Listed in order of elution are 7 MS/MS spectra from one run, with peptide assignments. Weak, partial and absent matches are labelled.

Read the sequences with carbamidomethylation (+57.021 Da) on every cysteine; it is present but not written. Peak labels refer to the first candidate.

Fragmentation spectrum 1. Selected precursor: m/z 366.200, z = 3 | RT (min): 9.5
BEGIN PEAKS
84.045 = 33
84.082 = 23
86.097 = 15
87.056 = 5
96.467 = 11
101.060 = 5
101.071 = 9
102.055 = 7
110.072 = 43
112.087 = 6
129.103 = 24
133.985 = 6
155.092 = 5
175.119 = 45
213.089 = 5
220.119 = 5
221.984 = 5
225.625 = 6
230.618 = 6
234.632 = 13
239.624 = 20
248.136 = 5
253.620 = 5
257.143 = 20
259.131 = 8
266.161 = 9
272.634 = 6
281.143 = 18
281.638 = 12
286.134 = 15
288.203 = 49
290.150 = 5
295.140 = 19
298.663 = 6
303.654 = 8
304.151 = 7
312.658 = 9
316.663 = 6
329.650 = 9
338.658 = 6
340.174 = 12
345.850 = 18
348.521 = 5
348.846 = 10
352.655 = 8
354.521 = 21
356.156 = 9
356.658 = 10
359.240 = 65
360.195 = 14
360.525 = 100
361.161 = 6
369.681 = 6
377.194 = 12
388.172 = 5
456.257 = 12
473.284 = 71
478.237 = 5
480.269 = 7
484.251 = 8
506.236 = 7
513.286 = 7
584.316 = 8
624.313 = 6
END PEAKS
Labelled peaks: y1 +R 175.119, y2 +L 288.203, y3 +A 359.240, y4 +N 473.284, y8++ 480.269, b2 +HK 266.161, b5 +ETQ 624.313, b5++ 312.658, b6++ +N 369.681, y4-NH3 456.257, y5-NH3 584.316, b3-H2O 377.194, b4-H2O 478.237, b4-H2O++ 239.624, b5-H2O++ 303.654, precursor-H2O+++ 360.195, precursor-NH3+++ 360.525, Imm-E-H2O 84.045, Imm-K-NH3 84.082, Imm-L/I 86.097, Imm-N 87.056, Imm-Q 101.071, Imm-E 102.055, Imm-H 110.072, Imm-R-NH3 112.087
Proposed peptide: HKETQNALR
Certainty: 90%
Alternatives: none in contention

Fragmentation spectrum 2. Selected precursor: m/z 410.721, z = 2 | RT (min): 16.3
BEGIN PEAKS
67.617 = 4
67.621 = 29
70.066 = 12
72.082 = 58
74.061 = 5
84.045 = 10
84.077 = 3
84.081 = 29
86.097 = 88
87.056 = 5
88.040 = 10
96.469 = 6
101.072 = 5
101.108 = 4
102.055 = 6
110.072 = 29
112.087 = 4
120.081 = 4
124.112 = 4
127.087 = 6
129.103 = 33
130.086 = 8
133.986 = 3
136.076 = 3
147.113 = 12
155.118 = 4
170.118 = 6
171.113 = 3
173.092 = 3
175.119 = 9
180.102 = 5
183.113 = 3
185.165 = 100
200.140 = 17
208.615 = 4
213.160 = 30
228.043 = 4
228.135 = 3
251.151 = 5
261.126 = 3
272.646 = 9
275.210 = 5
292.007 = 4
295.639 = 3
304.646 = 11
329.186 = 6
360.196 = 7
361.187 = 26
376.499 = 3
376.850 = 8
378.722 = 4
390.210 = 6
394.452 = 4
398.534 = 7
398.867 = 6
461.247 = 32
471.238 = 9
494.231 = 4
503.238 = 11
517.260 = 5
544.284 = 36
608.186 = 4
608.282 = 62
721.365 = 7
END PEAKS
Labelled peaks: y1 +R 175.119, y3 +TN 390.210, y4 +A 461.247, y5 +M(ox) 608.282, y5++ 304.646, y6 +I 721.365, y6++ 361.187, b2 +VI 213.160, b3 +M(ox) 360.196, y5-CH4SO 544.284, y5-CH4SO++ 272.646, y5-H2O++ 295.639, y6-CH4SO++ 329.186, a2 185.165, precursor-CH4SO++ 378.722, int. AT 173.092, int. IM(ox) 261.126, Imm-V 72.082, Imm-T 74.061, Imm-L/I 86.097, Imm-N 87.056, Imm-R-NH3 112.087
Proposed peptide: VIM(ox)ATNR
Certainty: 60%
Alternatives: another sequence or form, 40%

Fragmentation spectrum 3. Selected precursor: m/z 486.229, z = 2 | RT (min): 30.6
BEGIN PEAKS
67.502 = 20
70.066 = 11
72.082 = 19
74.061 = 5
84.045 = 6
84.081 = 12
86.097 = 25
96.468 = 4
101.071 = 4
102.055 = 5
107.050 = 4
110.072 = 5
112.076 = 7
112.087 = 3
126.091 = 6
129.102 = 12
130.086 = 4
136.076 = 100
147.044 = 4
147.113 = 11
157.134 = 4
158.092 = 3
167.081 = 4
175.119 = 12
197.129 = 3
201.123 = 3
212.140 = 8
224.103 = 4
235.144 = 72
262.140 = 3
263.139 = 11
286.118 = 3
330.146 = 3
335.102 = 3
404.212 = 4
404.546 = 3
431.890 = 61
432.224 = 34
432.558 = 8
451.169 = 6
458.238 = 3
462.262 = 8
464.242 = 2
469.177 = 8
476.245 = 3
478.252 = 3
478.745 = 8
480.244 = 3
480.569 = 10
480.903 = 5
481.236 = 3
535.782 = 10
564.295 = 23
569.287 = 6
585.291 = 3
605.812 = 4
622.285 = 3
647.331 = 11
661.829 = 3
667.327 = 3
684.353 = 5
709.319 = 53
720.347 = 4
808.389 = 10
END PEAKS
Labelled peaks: y1 +K 147.113, y2 +D 262.140, y5 +CSL 622.285, y6 +S 709.319, y7 +V 808.389, b2 +YV 263.139, y1-H2O 129.102, y1-NH3 130.086, a2 235.144, int. SL 201.123, int. SCS 335.102, Imm-V 72.082, Imm-K-NH3 84.081, Imm-L/I 86.097, Imm-Y 136.076
Proposed peptide: YVSCSLDK
Certainty: 95%
Alternatives: none in contention

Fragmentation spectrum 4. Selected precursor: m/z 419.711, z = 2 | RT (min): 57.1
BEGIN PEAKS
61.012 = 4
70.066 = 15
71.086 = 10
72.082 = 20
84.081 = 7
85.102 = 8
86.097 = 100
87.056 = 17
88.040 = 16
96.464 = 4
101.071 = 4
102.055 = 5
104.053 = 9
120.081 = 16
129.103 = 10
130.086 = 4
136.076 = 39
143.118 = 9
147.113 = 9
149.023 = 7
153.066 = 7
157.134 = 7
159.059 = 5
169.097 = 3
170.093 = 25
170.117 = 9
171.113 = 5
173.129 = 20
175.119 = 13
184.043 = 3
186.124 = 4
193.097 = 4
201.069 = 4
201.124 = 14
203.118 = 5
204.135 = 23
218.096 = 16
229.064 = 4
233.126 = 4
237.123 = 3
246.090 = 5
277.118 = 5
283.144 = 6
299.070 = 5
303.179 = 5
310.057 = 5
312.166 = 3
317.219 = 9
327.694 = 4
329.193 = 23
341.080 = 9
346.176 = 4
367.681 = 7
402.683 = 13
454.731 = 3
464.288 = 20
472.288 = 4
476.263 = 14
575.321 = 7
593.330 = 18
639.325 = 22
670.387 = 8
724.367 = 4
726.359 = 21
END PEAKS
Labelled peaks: y1 +K 147.113, y2 +G 204.135, y3 +L 317.219, y4 +F 464.288, y5 +E 593.330, y6 +M 724.367, b2 +NM 246.090, y1-H2O 129.103, y1-NH3 130.086, y2-H2O 186.124, y5-H2O 575.321, b2-NH3 229.064, a1 87.056, a2 218.096, Imm-K-NH3 84.081, Imm-L/I 86.097, Imm-E 102.055, Imm-M 104.053, Imm-F 120.081
Proposed peptide: NMEFLGK
Certainty: 98%
Alternatives: none in contention
Likely also present: LSYFPGR, 2+, precursor 420.23. Ions: y1 175.119, b2 201.124, y3 329.193, y4 476.263, y5 639.325, y6 726.359

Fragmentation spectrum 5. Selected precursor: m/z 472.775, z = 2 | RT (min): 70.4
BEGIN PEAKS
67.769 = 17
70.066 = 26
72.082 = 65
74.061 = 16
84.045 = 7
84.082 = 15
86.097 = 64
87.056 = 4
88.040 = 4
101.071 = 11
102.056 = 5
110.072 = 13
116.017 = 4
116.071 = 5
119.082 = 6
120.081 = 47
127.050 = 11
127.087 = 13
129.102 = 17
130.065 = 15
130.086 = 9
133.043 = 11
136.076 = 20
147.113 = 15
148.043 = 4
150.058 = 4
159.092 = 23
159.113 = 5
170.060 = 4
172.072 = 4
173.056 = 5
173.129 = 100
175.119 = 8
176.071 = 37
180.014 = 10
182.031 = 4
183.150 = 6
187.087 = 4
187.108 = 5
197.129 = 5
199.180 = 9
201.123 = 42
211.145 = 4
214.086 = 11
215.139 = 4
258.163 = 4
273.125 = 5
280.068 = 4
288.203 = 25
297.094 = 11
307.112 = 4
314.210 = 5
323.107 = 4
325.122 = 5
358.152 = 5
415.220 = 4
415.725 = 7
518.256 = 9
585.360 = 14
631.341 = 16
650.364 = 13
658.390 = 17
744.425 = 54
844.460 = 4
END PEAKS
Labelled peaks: y1 +R 175.119, y2 +L 288.203, y4 +DD 518.256, y5 +I 631.341, y6 +L 744.425, b2 +TV 201.123, b3 +L 314.210, a1 74.061, a2 173.129, Imm-V 72.082, Imm-L/I 86.097, Imm-D 88.040
Proposed peptide: TVLIDDLR
Certainty: 65%
Alternatives: another sequence or form, 35%

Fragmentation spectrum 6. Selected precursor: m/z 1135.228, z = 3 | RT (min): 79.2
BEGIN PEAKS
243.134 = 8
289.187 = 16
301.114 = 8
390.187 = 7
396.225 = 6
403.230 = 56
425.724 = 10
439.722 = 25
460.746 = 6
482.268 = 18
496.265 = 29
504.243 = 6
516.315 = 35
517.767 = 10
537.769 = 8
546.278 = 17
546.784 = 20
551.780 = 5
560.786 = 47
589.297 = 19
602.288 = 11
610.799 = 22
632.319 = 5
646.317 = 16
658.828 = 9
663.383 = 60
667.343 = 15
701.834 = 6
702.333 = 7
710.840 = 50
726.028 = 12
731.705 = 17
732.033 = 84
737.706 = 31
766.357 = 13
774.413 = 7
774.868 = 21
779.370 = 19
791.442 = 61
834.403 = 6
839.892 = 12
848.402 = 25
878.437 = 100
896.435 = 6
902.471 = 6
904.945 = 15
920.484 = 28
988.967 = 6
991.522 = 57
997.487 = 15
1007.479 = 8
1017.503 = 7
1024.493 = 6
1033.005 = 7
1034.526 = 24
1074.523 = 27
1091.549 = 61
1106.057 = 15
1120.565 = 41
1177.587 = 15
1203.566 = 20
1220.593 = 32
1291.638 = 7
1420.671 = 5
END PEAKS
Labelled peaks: none made
Proposed peptide: unknown

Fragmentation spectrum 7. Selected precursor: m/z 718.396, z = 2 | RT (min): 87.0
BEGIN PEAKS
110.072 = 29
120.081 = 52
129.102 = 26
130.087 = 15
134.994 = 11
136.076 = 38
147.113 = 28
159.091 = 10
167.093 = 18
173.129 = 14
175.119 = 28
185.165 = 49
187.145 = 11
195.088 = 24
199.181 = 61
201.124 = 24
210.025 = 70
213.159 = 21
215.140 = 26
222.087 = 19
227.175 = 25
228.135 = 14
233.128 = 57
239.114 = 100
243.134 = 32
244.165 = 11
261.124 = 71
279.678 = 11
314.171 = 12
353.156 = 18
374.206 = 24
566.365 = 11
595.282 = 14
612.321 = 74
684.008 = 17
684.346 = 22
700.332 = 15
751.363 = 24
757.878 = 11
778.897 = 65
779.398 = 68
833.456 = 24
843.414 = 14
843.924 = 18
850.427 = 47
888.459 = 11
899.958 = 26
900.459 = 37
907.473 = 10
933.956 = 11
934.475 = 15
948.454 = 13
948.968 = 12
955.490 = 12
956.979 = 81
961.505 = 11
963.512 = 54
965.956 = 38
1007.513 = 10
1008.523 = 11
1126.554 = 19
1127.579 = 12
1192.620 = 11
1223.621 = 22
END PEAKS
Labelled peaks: y1 +K 147.113, y6 751.363, y7 +V 850.427, y8 +I 963.512, y10 +PY 1223.621, y10++ 612.321, b2 +VL 213.159, y1-H2O 129.102, y1-NH3 130.087, a2 185.165, int. LPY 374.206, Imm-F 120.081, Imm-Y 136.076
Proposed peptide: VLPYIVDDFNIK
Certainty: 85%
Alternatives: another sequence or form, 15%

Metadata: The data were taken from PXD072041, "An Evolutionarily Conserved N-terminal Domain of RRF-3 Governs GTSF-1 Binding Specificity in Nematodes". Species in the dataset: Caenorhabditis briggsae and Pristionchus pacificus. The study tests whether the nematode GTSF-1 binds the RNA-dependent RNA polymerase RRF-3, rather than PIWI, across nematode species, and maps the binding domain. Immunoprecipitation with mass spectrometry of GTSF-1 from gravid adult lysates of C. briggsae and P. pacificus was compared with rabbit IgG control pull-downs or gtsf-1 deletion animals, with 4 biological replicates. Sample conditions: material: whole animals (gravid adults); genotype: wild type; treatment: IgG control (rabbit IgG); time: adult; extract: immunoprecipitation. Digestion of the proteins employed trypsin. Peptides were fragmented with HCD and the spectra were recorded on Q Exactive Plus.